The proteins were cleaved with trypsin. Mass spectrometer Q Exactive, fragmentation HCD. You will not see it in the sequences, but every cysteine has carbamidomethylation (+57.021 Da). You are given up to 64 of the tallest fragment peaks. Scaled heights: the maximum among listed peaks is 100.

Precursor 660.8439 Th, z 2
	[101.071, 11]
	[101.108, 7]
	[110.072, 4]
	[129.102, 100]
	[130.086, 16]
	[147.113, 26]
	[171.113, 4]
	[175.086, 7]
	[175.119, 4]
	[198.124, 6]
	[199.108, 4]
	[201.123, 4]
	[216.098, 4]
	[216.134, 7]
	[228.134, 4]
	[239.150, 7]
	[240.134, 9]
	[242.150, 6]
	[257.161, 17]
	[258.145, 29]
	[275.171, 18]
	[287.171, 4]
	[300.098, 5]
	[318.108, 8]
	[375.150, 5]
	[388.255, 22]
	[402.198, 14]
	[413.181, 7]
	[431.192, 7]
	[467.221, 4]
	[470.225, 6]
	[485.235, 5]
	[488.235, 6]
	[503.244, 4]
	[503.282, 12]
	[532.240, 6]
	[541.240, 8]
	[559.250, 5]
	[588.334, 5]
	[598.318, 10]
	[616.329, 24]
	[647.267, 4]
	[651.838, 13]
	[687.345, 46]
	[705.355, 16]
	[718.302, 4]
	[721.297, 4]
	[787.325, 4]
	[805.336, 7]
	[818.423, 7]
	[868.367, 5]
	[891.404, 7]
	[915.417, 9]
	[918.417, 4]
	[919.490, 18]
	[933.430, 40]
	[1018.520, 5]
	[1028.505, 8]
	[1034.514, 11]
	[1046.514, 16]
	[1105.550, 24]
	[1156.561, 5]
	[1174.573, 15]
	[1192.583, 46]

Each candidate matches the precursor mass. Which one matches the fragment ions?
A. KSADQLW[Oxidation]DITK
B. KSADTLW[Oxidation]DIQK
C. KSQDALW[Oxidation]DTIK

B, that is, KSADTLW[Oxidation]DIQK. The counts of b and y ions that match are 9 for A, 18 for B and 5 for C.

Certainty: fairly high
Interpreted peaks:
147.113 y1
275.171 y2
388.255 y3
503.282 y4
705.355 y5
919.490 y7
1034.514 y8
1105.550 y9
1192.583 y10
216.134 b2
287.171 b3
402.198 b4
503.244 b5
616.329 b6
933.430 b8
467.221 b8^2
1046.514 b9
1174.573 b10
129.102 y1-18
130.086 y1-17
257.161 y2-18
258.145 y2-17
687.345 y5-18
198.124 b2-18
199.108 b2-17
485.235 b5-18
598.318 b6-18
915.417 b8-18
1028.505 b9-18
1156.561 b10-18
101.108 a1
588.334 a6
1018.520 a9
651.838 parent-18^2
242.150 IQ internal
318.108 W[Oxidation]D internal
375.150 SADT internal
431.192 LW[Oxidation]D internal
532.240 DTLW[Oxidation] internal
559.250 W[Oxidation]DIQ internal
101.071 immonium Q